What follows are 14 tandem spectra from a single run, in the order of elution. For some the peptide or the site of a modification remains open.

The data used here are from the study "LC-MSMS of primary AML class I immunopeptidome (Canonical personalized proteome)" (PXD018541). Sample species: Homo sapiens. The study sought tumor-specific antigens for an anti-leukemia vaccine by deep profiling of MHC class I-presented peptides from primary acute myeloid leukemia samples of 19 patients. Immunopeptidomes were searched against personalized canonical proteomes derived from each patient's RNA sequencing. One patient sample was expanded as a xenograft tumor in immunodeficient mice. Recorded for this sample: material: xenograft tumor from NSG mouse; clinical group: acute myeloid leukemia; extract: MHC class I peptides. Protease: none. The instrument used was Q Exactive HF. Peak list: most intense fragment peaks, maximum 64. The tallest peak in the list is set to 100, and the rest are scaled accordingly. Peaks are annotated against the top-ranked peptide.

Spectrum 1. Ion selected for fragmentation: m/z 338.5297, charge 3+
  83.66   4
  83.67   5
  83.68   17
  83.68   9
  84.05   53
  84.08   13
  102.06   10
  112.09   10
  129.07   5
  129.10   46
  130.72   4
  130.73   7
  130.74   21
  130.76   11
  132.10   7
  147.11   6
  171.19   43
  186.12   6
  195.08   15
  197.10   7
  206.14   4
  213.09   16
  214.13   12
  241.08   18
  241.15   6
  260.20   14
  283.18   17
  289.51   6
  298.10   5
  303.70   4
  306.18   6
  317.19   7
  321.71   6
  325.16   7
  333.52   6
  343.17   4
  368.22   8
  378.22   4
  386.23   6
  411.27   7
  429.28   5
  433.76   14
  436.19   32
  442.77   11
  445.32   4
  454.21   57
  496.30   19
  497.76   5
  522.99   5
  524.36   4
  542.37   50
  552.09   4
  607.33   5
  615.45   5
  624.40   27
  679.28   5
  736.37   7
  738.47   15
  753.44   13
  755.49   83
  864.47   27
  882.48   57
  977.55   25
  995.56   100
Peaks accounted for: no ion series assigned
Likeliest peptide: no confident match

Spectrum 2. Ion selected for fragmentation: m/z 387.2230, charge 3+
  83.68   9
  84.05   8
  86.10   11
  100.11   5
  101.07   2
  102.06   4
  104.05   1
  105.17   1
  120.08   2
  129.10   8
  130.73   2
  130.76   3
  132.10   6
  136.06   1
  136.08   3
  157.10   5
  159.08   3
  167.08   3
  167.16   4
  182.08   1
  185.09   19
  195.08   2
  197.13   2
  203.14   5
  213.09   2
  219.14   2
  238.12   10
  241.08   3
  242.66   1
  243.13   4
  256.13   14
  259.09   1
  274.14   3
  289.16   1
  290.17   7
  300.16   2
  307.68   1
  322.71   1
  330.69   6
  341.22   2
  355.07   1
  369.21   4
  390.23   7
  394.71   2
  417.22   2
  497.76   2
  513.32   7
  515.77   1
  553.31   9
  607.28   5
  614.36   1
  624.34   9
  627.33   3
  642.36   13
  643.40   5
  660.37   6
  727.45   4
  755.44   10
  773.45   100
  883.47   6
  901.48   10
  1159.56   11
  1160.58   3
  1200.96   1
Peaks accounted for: no ion series assigned
Likeliest peptide: unknown

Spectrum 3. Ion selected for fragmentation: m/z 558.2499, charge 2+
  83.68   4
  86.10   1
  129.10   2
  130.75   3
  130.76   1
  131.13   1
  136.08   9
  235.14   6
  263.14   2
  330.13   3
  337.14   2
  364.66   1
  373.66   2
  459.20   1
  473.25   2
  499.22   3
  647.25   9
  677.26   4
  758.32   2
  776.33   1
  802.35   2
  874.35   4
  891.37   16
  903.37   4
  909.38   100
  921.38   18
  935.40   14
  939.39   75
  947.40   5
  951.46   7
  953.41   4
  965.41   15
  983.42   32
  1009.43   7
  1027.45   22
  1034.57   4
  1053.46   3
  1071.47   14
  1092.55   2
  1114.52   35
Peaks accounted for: no ion series assigned
Likeliest peptide: no reliable match

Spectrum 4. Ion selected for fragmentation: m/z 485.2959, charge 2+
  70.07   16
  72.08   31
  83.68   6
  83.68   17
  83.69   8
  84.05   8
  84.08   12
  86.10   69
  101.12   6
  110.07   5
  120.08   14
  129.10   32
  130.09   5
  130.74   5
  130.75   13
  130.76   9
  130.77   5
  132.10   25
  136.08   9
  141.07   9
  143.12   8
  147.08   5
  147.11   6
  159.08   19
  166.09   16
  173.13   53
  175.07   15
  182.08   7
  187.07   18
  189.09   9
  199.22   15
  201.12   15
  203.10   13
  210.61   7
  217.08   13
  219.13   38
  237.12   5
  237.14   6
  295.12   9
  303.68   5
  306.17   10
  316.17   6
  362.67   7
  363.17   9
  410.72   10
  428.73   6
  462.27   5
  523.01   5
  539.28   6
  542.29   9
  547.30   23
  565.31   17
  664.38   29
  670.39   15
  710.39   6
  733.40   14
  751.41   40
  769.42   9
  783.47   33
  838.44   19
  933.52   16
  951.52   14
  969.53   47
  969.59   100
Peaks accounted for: no ion series assigned
Likeliest peptide: unknown
Several fragments fit a peptide of similar m/z: GEIKHVSSL/2 at m/z 485.27, with y1 132.10, b2 187.07, y2 219.13, y3 306.17, y5 542.29, b5 565.31, b6 664.38, y6 670.39, b7 751.41, y7 783.47, b8 838.44

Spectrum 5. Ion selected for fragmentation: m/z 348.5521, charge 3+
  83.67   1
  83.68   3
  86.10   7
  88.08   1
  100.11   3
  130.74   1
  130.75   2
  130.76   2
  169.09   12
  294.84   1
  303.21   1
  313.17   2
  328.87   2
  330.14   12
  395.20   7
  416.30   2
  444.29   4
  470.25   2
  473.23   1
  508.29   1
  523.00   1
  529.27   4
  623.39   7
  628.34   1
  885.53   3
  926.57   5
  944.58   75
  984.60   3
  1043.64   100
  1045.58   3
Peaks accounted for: no ion series assigned
Likeliest peptide: unidentified

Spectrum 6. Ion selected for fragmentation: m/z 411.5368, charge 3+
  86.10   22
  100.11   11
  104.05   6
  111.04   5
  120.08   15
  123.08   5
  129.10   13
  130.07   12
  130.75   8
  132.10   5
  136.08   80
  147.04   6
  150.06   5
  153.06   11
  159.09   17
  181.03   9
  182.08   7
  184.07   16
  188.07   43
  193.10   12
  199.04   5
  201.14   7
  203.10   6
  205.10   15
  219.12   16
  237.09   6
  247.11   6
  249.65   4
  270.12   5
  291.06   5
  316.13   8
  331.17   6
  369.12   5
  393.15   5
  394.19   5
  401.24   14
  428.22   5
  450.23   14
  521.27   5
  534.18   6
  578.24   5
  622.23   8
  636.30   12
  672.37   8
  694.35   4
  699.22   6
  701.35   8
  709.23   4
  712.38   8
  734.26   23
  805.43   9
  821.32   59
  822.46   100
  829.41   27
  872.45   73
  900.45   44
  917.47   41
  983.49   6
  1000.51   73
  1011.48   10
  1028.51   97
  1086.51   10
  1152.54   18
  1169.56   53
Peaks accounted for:
| m/z | ion |
|---|---|
| 104.05 | immonium M |
| 159.09 | immonium W |
| 205.10 | y1 |
| 316.13 | y2-NH3 |
| 701.35 | b5 |
| 829.41 | b6 |
| 872.45 | a7 |
| 900.45 | b7 |
| 1000.51 | a8 |
| 1011.48 | b8-NH3 |
| 1028.51 | b8 |
Likeliest peptide: REQRMQAQW
Reliability: strong, 85%
Competing matches: none

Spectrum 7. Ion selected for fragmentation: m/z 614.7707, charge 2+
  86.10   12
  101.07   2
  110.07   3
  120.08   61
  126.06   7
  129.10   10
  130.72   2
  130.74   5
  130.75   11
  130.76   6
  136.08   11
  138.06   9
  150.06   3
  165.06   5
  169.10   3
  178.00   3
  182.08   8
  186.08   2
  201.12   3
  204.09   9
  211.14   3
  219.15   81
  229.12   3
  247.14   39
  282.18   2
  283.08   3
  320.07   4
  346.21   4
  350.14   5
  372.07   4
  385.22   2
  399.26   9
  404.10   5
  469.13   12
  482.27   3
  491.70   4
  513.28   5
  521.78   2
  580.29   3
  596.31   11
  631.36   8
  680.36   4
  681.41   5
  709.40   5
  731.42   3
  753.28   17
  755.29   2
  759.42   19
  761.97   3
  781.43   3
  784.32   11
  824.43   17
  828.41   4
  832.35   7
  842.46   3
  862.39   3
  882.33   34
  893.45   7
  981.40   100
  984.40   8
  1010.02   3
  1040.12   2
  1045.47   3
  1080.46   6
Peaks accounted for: no ion series assigned
Likeliest peptide: not identified

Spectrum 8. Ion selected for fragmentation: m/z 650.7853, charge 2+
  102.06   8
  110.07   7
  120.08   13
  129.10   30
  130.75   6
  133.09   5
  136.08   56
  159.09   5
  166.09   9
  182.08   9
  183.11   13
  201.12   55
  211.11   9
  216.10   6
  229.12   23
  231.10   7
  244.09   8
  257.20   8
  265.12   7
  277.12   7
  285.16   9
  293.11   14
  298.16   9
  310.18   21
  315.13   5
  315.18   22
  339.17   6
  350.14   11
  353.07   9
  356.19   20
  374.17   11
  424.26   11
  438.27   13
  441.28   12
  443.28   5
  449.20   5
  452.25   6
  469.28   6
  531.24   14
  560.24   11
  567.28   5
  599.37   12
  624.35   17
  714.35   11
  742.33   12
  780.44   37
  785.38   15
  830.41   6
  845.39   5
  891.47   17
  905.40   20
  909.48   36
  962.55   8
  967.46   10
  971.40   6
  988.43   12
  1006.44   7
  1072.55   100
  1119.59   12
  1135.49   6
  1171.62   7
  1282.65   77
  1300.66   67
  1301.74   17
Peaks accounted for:
| m/z | ion |
|---|---|
| 102.06 | immonium E |
| 120.08 | immonium F |
| 136.08 | immonium Y |
| 166.09 | y1 |
| 277.12 | y2-H2O |
| 531.24 | b4 |
| 742.33 | b6 |
| 905.40 | b7 |
| 988.43 | b8-H2O |
| 1006.44 | b8 |
| 1135.49 | b9 |
Likeliest peptide: REMNPNYTEF
Reliability: strong, 90%
Competing matches: none
Further peaks fit a co-eluting peptide: EVYEGVWKKY/2 at m/z 650.83, with y1 182.08, b2 229.12, y2 310.18, y3 438.27, y4 624.35, y6 780.44, y7 909.48, y8 1072.55, b9 1119.59, y9 1171.62

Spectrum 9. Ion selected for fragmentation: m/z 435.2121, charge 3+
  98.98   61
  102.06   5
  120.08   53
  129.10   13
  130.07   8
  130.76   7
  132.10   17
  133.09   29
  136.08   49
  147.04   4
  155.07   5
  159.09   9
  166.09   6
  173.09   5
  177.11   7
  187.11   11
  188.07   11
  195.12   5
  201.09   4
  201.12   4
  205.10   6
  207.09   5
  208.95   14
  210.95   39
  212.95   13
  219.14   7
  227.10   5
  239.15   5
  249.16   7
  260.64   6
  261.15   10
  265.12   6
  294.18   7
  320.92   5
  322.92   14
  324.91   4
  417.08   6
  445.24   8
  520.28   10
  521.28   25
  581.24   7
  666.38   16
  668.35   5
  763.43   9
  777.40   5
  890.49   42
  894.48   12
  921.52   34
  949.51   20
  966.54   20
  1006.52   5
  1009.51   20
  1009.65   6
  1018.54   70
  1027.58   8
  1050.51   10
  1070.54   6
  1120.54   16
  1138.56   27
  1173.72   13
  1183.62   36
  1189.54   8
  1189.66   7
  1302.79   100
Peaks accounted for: no ion series assigned
Likeliest peptide: no reliable match

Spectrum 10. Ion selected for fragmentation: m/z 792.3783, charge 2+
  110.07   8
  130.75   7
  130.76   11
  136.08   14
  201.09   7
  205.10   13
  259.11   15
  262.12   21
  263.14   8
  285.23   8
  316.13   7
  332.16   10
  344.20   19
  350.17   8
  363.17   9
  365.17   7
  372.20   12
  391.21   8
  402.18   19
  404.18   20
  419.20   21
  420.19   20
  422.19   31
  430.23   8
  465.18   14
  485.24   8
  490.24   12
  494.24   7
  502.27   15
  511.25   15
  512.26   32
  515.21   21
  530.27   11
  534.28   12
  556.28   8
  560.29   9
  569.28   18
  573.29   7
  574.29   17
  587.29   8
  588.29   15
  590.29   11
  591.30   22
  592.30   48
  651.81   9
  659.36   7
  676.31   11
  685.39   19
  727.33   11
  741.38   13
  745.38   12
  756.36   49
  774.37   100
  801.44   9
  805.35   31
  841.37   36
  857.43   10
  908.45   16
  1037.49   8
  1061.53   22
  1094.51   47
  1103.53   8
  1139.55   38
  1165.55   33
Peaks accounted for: no ion series assigned
Likeliest peptide: unidentified

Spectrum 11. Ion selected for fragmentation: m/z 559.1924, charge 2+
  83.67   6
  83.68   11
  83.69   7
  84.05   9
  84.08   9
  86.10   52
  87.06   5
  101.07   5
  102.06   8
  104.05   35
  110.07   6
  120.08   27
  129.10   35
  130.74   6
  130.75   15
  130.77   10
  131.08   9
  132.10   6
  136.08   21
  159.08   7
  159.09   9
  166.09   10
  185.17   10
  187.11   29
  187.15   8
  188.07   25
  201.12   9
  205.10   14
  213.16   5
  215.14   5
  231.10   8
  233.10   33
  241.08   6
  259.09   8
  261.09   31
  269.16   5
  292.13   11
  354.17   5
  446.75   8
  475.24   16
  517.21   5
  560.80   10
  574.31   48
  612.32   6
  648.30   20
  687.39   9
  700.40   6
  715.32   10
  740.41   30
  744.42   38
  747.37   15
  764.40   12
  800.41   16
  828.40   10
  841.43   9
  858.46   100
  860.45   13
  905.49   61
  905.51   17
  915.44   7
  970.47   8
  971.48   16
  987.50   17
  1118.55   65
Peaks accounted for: no ion series assigned
Likeliest peptide: none found
Several fragments fit a peptide of similar m/z: MENGIVRNW/2 at m/z 559.77, with y1 205.10, b2 261.09, y3 475.24, y4 574.31, y5 687.39, y6 744.42, b7 800.41, y7 858.46, y8 987.50

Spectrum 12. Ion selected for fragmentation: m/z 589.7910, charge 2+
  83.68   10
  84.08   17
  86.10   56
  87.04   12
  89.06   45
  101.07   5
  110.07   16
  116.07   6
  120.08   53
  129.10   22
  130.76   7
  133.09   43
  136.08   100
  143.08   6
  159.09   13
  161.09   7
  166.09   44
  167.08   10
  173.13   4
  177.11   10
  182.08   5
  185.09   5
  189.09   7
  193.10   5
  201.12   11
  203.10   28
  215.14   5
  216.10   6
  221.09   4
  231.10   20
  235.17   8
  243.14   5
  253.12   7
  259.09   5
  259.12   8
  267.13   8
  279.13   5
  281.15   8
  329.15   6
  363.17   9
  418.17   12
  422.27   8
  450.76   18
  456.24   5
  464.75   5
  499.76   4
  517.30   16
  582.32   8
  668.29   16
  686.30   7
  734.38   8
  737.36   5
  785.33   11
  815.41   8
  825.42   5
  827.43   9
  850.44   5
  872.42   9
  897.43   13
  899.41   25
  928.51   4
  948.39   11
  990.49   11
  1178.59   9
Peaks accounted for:
| m/z | ion |
|---|---|
| 84.08 | immonium K-NH3 |
| 86.10 | immonium L/I |
| 120.08 | immonium F |
| 136.08 | immonium Y |
| 161.09 | a2 |
| 166.09 | y1 |
| 189.09 | b2 |
| 329.15 | y2 |
| 827.43 | y7 |
| 850.44 | b8 |
| 990.49 | y8 |
Likeliest peptide: STYEKALGYF
Reliability: weak, 40%
Competing matches: none

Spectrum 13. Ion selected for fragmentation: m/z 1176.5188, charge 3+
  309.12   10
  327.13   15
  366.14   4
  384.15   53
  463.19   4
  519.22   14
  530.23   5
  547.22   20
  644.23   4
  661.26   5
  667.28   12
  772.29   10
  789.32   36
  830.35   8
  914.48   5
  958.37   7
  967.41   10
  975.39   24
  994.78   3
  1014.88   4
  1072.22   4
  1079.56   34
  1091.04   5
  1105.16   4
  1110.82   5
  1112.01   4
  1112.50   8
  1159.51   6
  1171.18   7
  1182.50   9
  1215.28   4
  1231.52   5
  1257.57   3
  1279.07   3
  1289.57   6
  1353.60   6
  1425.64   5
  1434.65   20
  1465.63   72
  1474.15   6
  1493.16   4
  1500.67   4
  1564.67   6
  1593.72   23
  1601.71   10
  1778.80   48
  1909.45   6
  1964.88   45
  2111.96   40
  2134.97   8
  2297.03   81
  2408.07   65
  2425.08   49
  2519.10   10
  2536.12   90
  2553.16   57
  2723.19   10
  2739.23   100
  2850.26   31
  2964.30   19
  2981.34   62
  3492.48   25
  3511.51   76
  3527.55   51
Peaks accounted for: no ion series assigned
Likeliest peptide: unidentified

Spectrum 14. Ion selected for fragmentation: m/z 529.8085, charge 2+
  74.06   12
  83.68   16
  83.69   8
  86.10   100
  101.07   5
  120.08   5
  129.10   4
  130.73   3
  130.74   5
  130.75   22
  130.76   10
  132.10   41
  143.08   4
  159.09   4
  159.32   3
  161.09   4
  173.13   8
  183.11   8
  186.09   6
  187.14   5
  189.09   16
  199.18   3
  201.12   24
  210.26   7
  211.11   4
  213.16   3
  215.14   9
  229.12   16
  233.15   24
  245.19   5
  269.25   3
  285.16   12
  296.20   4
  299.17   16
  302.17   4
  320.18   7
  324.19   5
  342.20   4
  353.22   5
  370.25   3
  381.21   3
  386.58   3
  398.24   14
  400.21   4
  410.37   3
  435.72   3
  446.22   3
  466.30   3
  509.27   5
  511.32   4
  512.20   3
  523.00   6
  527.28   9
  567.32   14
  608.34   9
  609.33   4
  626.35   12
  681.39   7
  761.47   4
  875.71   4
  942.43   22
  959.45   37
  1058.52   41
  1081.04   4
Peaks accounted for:
| m/z | ion |
|---|---|
| 74.06 | immonium T |
| 86.10 | immonium L/I |
| 101.07 | immonium Q |
| 132.10 | y1 |
| 161.09 | ST-CO internal |
| 186.09 | GQ internal |
| 189.09 | ST internal |
| 201.12 | a2 |
| 211.11 | b2-H2O |
| 213.16 | VI internal |
| 215.14 | y2-H2O |
| 229.12 | b2 |
| 233.15 | y2 |
| 285.16 | GQV internal |
| 299.17 | IGQ internal |
| 302.17 | y3-H2O |
| 320.18 | y3 |
| 324.19 | b3-H2O |
| 342.20 | b3 |
| 381.21 | b4-H2O |
| 398.24 | VIGQ internal |
| 509.27 | b5-H2O |
| 527.28 | b5 |
| 608.34 | b6-H2O |
| 609.33 | b6-NH3 |
| 626.35 | b6 |
Likeliest peptide: EVIGQVLSTL
Reliability: very strong, 99%
Competing matches: none